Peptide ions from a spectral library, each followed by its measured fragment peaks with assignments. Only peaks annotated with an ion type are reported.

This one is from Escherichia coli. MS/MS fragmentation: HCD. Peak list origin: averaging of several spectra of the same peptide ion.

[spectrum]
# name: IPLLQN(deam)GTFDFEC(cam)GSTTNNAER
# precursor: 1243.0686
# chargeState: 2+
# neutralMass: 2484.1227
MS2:
1. 175.119 <22.0> "y1"
2. 183.149 <49.7> "a2"
3. 211.144 <100.0> "b2"
4. 242.150 <10.9> "internal-LQ"
5. 304.162 <7.6> "y2"
6. 306.217 <8.7> "b3-H2O"
7. 324.228 <93.1> "b3"
8. 375.199 <8.6> "y3"
9. 409.317 <23.0> "a4"
10. 437.312 <24.7> "b4"
11. 452.287 <37.2> "internal-PLLQ"
12. 489.241 <10.6> "y4"
13. 565.371 <22.1> "b5"
14. 567.312 <17.7> "internal-PLLQN(deam)"
15. 603.285 <12.0> "y5"
16. 680.399 <26.6> "b6"
17. 704.333 <12.3> "y6"
18. 805.381 <12.8> "y7"
19. 892.412 <9.1> "y8"
20. 949.435 <24.3> "y9"
21. 1015.912 <6.2> "y18-H2O++"
22. 1100.565 <6.1> "b10"
23. 1109.467 <29.9> "y10"
24. 1178.021 <7.3> "y21-NH3++"
25. 1186.532 <9.8> "y21++"
26. 1238.508 <18.1> "y11"
27. 1385.575 <30.1> "y12"
28. 1500.603 <16.2> "y13"
29. 1647.676 <10.8> "y14"
30. 1748.727 <8.1> "y15"
31. 1805.755 <30.3> "y16"
32. 1806.735 <29.3> "y16 isotope"
33. 1920.765 <31.5> "y17"
34. 2031.802 <10.7> "y18-NH3"
35. 2048.821 <9.2> "y18"
Probability correct: 99%

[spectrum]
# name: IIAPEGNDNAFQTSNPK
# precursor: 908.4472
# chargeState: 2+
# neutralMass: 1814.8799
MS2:
1. 129.102 <18.2> "y1-H2O"
2. 141.102 <15.9> "internal-AP-CO"
3. 147.113 <14.7> "y1"
4. 169.097 <14.8> "internal-AP"
5. 199.107 <39.8> "internal-PE-CO"
6. 199.180 <100.0> "a2"
7. 226.155 <18.9> "y2-H2O"
8. 227.102 <40.2> "internal-PE"
9. 227.175 <72.0> "b2"
10. 244.165 <81.8> "y2"
11. 276.134 <8.1> "internal-FQ"
12. 284.124 <17.1> "internal-PEG"
13. 298.141 <7.2> "internal-APE"
14. 298.212 <10.3> "b3"
15. 341.181 <11.9> "y3-NH3"
16. 358.208 <17.1> "y3"
17. 398.170 <11.6> "internal-PEGN"
18. 445.240 <18.4> "y4"
19. 513.195 <22.5> "internal-PEGND"
20. 546.288 <29.4> "y5"
21. 657.323 <8.8> "y6-NH3"
22. 674.346 <20.6> "y6"
23. 751.334 <10.2> "y14-NH3++"
24. 759.844 <48.4> "y14++"
25. 795.363 <19.1> "y15++"
26. 821.413 <28.7> "y7"
27. 892.450 <17.0> "y8"
28. 1006.494 <19.4> "y9"
29. 1121.520 <10.7> "y10"
30. 1235.568 <8.1> "y11"
31. 1292.586 <29.6> "y12"
32. 1421.627 <11.6> "y13"
33. 1518.678 <27.2> "y14"
34. 1589.718 <8.9> "y15"
Probability correct: 99%